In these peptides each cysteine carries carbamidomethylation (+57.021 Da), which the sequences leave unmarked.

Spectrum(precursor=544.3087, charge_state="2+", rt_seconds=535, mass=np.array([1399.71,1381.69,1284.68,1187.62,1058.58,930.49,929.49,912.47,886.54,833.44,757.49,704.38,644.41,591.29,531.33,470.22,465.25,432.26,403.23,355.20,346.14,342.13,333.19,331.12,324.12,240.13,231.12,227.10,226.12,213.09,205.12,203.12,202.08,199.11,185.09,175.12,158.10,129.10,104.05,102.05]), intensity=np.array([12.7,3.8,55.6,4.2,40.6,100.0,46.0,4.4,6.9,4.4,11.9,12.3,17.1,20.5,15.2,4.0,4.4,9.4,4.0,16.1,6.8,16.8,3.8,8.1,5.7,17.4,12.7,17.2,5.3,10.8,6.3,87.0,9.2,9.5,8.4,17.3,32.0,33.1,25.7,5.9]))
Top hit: NSELLVVSAR, fairly confident, 90%
Formula: C46H82N14O16
Error: -0.4 ppm
Share of listed intensity explained: 14%
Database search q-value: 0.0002
Precursor neutral mass: 1086.603 Da
Identified fragments: [(102.05, "imm(E)"), (175.12, "y(1)"), (202.08, "b(2)"), (331.12, "b(3)"), (333.19, "y(3)"), (432.26, "y(4)"), (531.33, "y(5)"), (644.41, "y(6)"), (757.49, "y(7)"), (886.54, "y(8)")]
Further peaks fit a co-eluting peptide: MVDPEKPQLGMIDR [z=3] - b(2) 231.12, b(3) 346.14, y(3) 403.23, y(5) 591.29, y(6) 704.38, y(8) 929.49

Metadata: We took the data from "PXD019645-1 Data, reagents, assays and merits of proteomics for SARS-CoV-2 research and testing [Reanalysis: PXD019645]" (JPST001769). The protease used was trypsin. Measured on Orbitrap Fusion Lumos.